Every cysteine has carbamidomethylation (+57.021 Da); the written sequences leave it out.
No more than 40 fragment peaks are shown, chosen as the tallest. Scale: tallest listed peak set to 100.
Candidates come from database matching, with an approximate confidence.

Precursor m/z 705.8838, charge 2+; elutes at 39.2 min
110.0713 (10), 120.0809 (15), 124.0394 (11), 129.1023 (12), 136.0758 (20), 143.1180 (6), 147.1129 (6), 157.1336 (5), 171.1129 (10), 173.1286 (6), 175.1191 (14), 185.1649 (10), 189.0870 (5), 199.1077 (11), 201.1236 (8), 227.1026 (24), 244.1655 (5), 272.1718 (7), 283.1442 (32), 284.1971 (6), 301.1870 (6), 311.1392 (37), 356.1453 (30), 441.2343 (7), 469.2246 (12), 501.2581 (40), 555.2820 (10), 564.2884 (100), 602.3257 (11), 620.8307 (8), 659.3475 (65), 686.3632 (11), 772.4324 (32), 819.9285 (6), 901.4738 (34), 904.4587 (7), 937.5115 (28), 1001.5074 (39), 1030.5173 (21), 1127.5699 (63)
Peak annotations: y(1) (175.1191); y(2) (272.1718); y(6) (602.3257); y(7) (659.3475); y(8) (772.4324); y(9) (901.4738); y(10) (1030.5173); y(11) (1127.5699); y(11)²⁺ (564.2884); y(12)²⁺ (620.8307); b(2) (171.1129); b(3) (284.1971); y(11)-H2O²⁺ (555.2820); a(2) (143.1180); internal PE-CO (199.1077); internal PE (227.1026); internal PEE (356.1453)
Proposed peptides:
* LGLPEEIGGTTAPR (confidence 0.99)
Mods: none | Calculated mass: 1409.7514 Da | Bonds covered: 9 of 13 | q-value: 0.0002 | From protein: Broad-specificity linear acyl-CoA dehydrogenase FadE5 (C0Q91_16340, A0A126Y436) | Organism: Streptomyces albidoflavus | Neutral mass: 1409.753 Da | Stretches of unproven order: L1-G2, G9-A12

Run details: Protein digestion was performed with trypsin. Data were collected with HCD fragmentation on Orbitrap Exploris 480.